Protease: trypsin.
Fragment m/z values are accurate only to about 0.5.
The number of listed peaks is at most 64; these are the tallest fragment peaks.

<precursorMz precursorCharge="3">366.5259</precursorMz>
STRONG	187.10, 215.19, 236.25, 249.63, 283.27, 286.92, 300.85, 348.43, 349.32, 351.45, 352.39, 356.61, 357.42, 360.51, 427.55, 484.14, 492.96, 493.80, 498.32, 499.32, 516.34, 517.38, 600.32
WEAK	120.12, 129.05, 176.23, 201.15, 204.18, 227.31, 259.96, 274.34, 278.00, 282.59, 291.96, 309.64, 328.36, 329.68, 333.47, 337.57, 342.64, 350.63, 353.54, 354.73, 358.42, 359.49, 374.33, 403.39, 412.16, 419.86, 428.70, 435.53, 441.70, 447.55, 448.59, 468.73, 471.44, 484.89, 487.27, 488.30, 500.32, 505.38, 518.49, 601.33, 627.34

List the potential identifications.
IKNDEFFGK (confidence 99%)

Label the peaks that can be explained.
120.12	Imm-F
187.10	y2-NH3
204.18	y2
236.25	b4++
249.63	y4++
300.85	b5++
328.36	a3
360.51	p-H2O+++
374.33	b6++
471.44	b4
492.96	y8++
498.32	y4
499.32	y4 M+1
600.32	b5
601.33	b5 M+1
627.34	y5

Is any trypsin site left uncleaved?
1 missed, following K2.